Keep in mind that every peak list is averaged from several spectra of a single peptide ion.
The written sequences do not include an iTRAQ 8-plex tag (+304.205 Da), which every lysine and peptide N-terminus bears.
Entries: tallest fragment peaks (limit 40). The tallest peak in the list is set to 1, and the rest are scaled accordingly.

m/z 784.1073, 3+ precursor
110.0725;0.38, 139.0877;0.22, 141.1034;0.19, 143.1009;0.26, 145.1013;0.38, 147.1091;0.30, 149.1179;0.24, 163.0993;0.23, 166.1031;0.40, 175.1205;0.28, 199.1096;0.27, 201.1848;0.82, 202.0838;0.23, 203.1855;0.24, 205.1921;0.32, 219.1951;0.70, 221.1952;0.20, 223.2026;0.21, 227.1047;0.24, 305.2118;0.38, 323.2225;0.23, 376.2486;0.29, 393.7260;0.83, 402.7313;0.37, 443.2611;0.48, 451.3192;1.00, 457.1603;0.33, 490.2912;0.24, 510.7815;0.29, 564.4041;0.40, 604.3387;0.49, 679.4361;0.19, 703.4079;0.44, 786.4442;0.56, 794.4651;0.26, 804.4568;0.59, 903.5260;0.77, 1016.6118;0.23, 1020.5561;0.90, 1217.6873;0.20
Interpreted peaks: 451.3192 y1 +K, 564.4041 y2 +I, 679.4361 y3 +D, 794.4651 y4 +D, 1020.5561 y6 +PE, 510.7815 y6++, 490.2912 b2 +GQ, 604.3387 b3 +N, 703.4079 b4 +V, 804.4568 b5 +T, 903.5260 b6 +V, 1016.6118 b7 +I, 1217.6873 b9 +SN, 786.4442 b5-H2O, 199.1096 internal-PE-CO, 202.0838 internal-SN, 227.1047 internal-PE, 457.1603 internal-PEDD, 305.2118 whole tag
Candidate sequences: {"GQNVTVISNLPEDDIK": "99%"}
Modified residues: only the fixed ones
Chemical formula: C88[13C]14H172N26[15N]2O34
Calculated monoisotopic mass: 2349.3001 Da
Intensity explained: 51%
Protein's organism: Escherichia coli
Residues the ladder does not order: G1-Q2, S8-N9, P11-E12

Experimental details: Species: Escherichia coli. Precursor fragmentation: HCD.